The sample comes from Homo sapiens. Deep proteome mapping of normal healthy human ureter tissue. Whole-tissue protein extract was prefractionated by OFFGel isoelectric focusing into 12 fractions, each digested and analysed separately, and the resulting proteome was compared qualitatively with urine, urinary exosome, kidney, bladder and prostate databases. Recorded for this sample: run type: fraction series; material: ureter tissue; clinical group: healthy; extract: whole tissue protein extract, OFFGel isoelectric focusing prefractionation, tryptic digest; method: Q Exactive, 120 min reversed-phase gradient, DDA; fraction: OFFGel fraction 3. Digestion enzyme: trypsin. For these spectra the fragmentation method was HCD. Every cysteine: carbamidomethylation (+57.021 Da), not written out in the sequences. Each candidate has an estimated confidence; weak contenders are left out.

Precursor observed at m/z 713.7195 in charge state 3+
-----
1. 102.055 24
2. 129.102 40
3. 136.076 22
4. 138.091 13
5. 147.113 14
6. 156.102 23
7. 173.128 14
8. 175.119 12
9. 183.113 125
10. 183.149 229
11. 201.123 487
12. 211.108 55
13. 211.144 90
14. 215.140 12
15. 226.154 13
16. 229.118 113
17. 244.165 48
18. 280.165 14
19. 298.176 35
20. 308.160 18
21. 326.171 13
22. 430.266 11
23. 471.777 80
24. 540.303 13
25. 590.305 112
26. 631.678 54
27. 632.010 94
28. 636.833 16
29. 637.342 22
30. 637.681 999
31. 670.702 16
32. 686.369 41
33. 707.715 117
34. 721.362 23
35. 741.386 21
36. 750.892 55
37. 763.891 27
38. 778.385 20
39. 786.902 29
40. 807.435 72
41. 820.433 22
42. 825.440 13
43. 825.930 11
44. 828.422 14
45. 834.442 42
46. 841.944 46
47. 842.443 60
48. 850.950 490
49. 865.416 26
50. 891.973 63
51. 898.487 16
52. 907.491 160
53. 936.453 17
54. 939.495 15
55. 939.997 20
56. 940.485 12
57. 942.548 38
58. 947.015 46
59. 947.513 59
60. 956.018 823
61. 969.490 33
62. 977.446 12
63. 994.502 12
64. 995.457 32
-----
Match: EVPISLEVSQDRRAEVSPK (very strong)
Mods: none
Formula: C91H155N27O32
Theoretical neutral mass: 2138.1331 Da
Precursor error: +1.6 ppm
Bonds covered: 12 of 18
Source protein: Synemin (SYNM, O15061)
Neutral mass: 2138.137 Da
Annotated peaks: 147.113 y1 +K, 244.165 y2 +P, 430.266 y4 +VS, 942.548 y8, 471.777 y8^2, 636.833 y11^2 +SQD, 686.369 y12^2 +V, 750.892 y13^2 +E, 807.435 y14^2 +L, 850.950 y15^2 +S, 907.491 y16^2 +I, 956.018 y17^2 +P, 637.681 y17^3, 670.702 y18^3 +V, 229.118 b2 +EV, 326.171 b3 +P, 129.102 y1-H2O, 226.154 y2-H2O, 841.944 y15-H2O^2, 842.443 y15-NH3^2, 898.487 y16-H2O^2, 947.015 y17-H2O^2, 947.513 y17-NH3^2, 211.108 b2-H2O, 308.160 b3-H2O, 939.495 b17-H2O^2, 102.055 a1, 201.123 a2, 298.176 a3, 707.715 precursor-H2O^3, 183.149 internal-PI-CO, 211.144 internal-PI, 540.303 internal-PISLE, 939.997 b17-H2O^2 M+1